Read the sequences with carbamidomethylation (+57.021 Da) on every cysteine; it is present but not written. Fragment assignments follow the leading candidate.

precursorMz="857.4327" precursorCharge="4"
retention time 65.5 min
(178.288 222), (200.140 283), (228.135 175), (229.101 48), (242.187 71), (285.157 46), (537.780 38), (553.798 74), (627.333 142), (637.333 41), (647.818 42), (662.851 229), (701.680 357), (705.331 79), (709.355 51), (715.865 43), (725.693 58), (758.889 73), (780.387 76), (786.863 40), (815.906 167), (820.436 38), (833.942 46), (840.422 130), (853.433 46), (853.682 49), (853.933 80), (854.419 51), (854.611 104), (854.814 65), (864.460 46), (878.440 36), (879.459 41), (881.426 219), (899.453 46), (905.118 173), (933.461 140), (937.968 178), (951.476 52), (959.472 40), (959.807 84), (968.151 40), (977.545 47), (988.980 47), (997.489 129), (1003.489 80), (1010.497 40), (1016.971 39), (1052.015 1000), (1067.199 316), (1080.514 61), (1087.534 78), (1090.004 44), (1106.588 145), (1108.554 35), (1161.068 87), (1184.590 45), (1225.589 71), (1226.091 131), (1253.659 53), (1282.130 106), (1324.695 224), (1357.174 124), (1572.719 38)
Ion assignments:
ion	m/z
y(9) 2+	537.780
y(12) 2+ +QLD	715.865
y(13) 2+ +E	780.387
y(14) 2+ +A	815.906
y(15) 2+ +M	881.426
y(16) 2+ +L	937.968
y(17) 2+ +M	1003.489
y(18) 2+ +P	1052.015
y(18) 3+	701.680
y(19) 2+ +A	1087.534
y(20) 2+ +F	1161.068
y(21) 2+ +E	1225.589
y(22) 2+ +I	1282.130
y(26) 3+	1010.497
y(28) 3+ +GI	1067.199
b(2) +NL	228.135
b(3) +G	285.157
b(8)	864.460
b(9) +I	977.545
b(10) +E	1106.588
b(10) 2+	553.798
b(11) +F	1253.659
b(11) 2+	627.333
b(12) +A	1324.695
b(12) 2+	662.851
a(2)	200.140
int. PM	229.101
y(21) 2+ 13C	1226.091
Hits:
1. NLGIETHVIEFAPMLMAEQLDQMGGEQLRR (0.99)
Mods: none
Calculated monoisotopic mass: 3425.6894 Da
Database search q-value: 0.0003
Source protein: Nitrite reductase (NADH) large subunit (nirB, P08201)
Protein's organism: Escherichia coli
Observed mass: 3425.702 Da
Order taken from the database: N1-L2, E5-V8, Q19-D21, Q22-R30

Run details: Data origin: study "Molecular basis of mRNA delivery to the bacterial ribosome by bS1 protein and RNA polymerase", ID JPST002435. The sample was obtained from Escherichia coli. Experimental condition: fraction: peptide SEC fraction 5. The proteins underwent trypsin digestion. Tandem mass spectra were obtained on Orbitrap Fusion Lumos by means of HCD fragmentation.